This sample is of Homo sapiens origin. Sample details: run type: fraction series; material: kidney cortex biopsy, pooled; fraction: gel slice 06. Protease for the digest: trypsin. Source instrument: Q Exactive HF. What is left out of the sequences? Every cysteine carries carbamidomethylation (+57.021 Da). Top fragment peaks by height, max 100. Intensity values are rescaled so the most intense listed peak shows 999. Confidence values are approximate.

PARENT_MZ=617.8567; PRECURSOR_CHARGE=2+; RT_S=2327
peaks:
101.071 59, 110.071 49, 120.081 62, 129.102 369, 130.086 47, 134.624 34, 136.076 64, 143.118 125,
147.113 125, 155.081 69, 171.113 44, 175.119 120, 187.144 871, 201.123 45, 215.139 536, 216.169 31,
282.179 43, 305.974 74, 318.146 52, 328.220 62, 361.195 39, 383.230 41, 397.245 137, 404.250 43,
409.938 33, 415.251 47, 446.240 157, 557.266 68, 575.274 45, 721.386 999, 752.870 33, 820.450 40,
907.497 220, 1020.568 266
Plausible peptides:
#1 TLLSVPGYKEK, probability 99%
Mods: none
Chemical formula: C57H95N13O17
Theoretical neutral mass: 1233.6969 Da
Precursor error: +1.6 ppm
Intensity explained: 83%
Backbone bonds with an ion: 6 of 10
Protein match: Valine--tRNA ligase (VARS1, P26640)
Residues: 499-509
Taxon: Homo sapiens
Order not shown by the fragments: T1-L2, P6-Y8, K9-E10
Assignments: 129.102 y1-H2O, 130.086 y1-NH3, 136.076 imm. Y, 147.113 y1, 155.081 PG internal, 187.144 a2, 201.123 LS internal, 215.139 b2, 318.146 PGY internal, 328.220 b3, 361.195 y6^2, 397.245 b4-H2O, 404.250 y3, 415.251 b4, 446.240 PGYK internal, 721.386 y6, 820.450 y7, 907.497 y8, 1020.568 y9